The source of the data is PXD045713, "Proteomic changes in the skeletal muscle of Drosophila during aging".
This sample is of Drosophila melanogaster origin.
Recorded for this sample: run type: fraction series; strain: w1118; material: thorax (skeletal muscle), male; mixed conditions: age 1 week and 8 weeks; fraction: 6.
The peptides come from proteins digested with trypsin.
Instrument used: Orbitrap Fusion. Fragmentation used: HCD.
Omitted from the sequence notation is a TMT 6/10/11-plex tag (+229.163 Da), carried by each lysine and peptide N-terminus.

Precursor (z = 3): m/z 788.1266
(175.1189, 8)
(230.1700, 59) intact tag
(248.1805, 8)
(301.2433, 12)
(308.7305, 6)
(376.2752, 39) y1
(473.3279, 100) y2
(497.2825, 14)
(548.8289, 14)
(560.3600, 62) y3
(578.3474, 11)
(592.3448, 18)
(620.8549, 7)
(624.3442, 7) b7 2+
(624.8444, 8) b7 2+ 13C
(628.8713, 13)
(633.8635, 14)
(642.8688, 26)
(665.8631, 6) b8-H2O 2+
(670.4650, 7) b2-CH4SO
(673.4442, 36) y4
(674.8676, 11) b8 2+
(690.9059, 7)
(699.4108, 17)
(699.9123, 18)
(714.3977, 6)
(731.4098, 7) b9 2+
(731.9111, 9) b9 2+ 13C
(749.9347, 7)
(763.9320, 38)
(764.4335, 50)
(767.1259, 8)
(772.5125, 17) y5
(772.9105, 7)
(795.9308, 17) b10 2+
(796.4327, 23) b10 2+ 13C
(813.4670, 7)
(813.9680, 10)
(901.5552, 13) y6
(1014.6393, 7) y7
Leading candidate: M[Oxidation]KPTNNSTLEVISPK, almost certain, 99%
Calculated mass: 2361.3546 Da | Precursor error: +1.4 ppm | Matched intensity: 57% | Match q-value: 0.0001 | Source protein: Inositol-3-phosphate synthase (Inos, O97477) | Organism: Drosophila melanogaster | Neutral mass: 2361.358 Da | Order not shown by the fragments: M1-S7